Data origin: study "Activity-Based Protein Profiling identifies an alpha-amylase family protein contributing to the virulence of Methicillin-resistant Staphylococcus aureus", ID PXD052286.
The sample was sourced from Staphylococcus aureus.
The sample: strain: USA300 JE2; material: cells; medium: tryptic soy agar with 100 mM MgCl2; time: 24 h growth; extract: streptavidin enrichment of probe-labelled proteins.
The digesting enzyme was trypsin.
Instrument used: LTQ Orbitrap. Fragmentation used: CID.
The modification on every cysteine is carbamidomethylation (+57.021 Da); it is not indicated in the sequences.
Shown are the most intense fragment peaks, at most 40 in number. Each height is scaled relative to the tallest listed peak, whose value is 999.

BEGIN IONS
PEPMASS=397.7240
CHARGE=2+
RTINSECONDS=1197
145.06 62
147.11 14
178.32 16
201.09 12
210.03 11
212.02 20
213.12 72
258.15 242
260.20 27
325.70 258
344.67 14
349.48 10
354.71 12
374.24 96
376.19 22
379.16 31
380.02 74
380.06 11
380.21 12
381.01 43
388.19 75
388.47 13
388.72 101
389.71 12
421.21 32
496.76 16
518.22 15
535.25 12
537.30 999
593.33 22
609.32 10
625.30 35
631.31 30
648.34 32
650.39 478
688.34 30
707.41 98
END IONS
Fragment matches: 147.11 = y1 +K | 260.20 = y2 +L | 374.24 = y3 +N | 537.30 = y4 +Y | 650.39 = y5 +L | 325.70 = y5^2+ | 707.41 = y6 +G | 145.06 = b2 +SG | 258.15 = b3 +L | 421.21 = b4 +Y | 535.25 = b5 +N | 648.34 = b6 +L | 518.22 = b5-NH3 | 631.31 = b6-NH3 | 388.72 = precursor-H2O^2+
Candidate: SGLYNLK
Confidence in the match: near certain, 99%
Other possibilities: none
PTMs: none
Error: +0.1 ppm
Intensity explained: 81%
Bond coverage: 6 of 6
Measured neutral mass: 793.433 Da